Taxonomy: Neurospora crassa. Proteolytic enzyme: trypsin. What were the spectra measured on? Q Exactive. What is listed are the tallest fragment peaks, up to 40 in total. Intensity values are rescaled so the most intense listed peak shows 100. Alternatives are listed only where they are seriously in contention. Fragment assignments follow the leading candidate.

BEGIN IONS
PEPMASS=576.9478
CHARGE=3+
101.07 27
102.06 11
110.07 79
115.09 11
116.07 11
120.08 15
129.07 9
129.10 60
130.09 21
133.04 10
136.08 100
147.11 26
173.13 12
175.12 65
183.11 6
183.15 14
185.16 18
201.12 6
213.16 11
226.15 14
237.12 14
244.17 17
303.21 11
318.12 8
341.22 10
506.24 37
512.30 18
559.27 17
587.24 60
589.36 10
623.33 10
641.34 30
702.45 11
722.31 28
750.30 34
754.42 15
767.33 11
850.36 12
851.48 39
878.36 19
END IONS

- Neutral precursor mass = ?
  That works out to 1727.822 Da: (m/z − 1.00728) × 3.

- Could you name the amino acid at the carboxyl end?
  R (arginine).

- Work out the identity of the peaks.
  175.12 (y(1)), 512.30 (y(4)), 641.34 (y(5)), 754.42 (y(6)), 851.48 (y(7)), 587.24 (b(5)), 750.30 (b(6)), 878.36 (b(7)), 623.33 (y(5)-H2O), 722.31 (a(6)), 850.36 (a(7)), 173.13 (SL-CO internal), 183.11 (SL-H2O internal), 201.12 (SL internal), 101.07 (imm. Q), 102.06 (imm. E), 110.07 (imm. H), 136.08 (imm. Y)

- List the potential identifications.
  RDEEGYQPIESLHR [99%]

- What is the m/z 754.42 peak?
  m/z 754.42 is labelled y(6), which refers to the last 6 residues (IESLHR), charge 1+.

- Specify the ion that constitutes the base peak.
  The ion at m/z 136.08 is imm. Y, corresponding to the immonium ion of tyrosine.

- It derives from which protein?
  non-specific serine/threonine protein kinase (stk-5, Q7SBJ1), residues 441 to 454.